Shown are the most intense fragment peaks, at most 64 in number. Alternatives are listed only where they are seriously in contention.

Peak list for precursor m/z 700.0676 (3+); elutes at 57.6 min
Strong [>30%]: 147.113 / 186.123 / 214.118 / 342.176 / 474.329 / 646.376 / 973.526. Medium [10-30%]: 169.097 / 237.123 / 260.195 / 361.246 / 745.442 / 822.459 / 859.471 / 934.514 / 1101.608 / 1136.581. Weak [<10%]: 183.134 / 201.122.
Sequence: NVQLKDVSIKNNVGDITIK
P(correct): 0.99
Monoisotopic mass: 2097.1794 Da
Error: +0.8 ppm
Share of listed intensity explained: 89%
Protein match: DUF4097 family beta strand repeat protein (IGS65_000250, A0AAX1K2D8)
Residues: 132-150
Observed mass: 2097.181 Da
What each peak is:
mz,ion
147.11,y1
186.12,a2
201.12,internal SI
214.12,b2
260.20,y2
342.18,b3
361.25,y3
474.33,y4
646.38,y6
745.44,y7
822.46,y15(2+)
859.47,y8
934.51,y17-NH3(2+)
973.53,y9
1101.61,y10

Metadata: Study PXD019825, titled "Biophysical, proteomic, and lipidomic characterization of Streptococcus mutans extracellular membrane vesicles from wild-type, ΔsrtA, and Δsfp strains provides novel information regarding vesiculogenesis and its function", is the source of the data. Sample origin: Streptococcus mutans serotype C. Conditions of this sample: material: cytoplasmic membrane; medium: Terleckyj defined medium; genotype: sfp deletion. Proteins were cut into peptides with trypsin. For these measurements the instrument was Q Exactive HF.